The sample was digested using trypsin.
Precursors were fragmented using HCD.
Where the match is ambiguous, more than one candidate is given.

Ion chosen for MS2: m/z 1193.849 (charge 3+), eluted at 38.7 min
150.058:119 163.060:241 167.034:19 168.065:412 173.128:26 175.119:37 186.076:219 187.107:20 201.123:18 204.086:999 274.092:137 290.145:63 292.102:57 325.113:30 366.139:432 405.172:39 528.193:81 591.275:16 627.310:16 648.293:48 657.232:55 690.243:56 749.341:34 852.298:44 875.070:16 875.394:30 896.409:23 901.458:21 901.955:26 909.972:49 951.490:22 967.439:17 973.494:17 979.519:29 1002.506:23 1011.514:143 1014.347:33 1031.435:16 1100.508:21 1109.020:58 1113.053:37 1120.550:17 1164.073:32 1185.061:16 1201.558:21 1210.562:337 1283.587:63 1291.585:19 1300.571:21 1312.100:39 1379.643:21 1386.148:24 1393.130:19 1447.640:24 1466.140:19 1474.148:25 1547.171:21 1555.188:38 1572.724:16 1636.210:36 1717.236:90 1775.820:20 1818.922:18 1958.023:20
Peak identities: 168.065 is ox HexNAc-2H2O, 173.128 is a2, 175.119 is y1, 186.076 is ox HexNAc-H2O, 187.107 is internal-SV, 201.123 is b2, 204.086 is ox HexNAc, 290.145 is y2, 366.139 is ox HexHexNAc, 405.172 is y3, 528.193 is ox Hex2HexNAc, 591.275 is y5, 627.310 is b8-H2O, 648.293 is y6, 749.341 is y7, 875.070 is Y2 3+, 896.409 is y8, 973.494 is b11, 1109.020 is Y0 2+, 1210.562 is Y1 2+, 1283.587 is Y1+Fuc 2+, 1312.100 is Y2 2+, 1393.130 is Y3 2+, 1474.148 is Y4 2+, 1555.188 is Y5 2+, 1572.724 is y14
Suggested sequence: SLGSGGSVSQLFSNFTGSVDDR carrying about 1362 Da of N-glycan of unsettled composition
ID confidence: 90%
Neutral mass: 3578.525 Da